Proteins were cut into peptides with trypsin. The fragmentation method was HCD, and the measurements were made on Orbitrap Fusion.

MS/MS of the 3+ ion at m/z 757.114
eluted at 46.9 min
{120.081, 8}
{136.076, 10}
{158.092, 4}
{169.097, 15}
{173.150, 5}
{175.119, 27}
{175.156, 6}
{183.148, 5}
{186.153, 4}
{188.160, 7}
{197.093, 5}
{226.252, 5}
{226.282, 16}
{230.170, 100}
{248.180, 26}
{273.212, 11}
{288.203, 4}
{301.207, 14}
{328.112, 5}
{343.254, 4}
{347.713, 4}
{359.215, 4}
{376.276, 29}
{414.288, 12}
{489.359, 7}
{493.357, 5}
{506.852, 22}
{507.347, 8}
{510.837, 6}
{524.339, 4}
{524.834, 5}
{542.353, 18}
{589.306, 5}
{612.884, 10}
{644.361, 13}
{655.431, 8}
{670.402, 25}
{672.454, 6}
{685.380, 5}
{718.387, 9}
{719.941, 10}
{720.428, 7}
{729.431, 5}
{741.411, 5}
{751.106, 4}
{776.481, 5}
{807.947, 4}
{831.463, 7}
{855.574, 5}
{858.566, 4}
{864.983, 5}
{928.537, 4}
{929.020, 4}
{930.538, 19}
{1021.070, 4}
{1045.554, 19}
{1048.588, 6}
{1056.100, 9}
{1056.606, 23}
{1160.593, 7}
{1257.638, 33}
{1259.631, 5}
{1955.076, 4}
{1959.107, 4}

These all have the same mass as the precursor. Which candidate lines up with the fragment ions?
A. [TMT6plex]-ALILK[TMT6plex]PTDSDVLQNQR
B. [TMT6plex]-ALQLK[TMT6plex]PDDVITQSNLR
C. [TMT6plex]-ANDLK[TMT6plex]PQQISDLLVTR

B; [TMT6plex]-ALQLK[TMT6plex]PDDVITQSNLR.

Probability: 0.99
Labelled peaks: {"175.119": "y1", "288.203": "y2", "718.387": "y6", "831.463": "y7", "930.538": "y8", "1045.554": "y9", "1160.593": "y10", "1257.638": "y11", "807.947": "y12++", "928.537": "y14++", "301.207": "b1", "414.288": "b2", "542.353": "b3", "655.431": "b4", "506.852": "b5++", "612.884": "b7++", "670.402": "b8++", "719.941": "b9++", "776.481": "b10++", "158.092": "y1-NH3", "524.339": "b3-H2O", "273.212": "a1", "751.106": "precursor-H2O+++", "328.112": "internal PDD", "230.170": "intact tag"}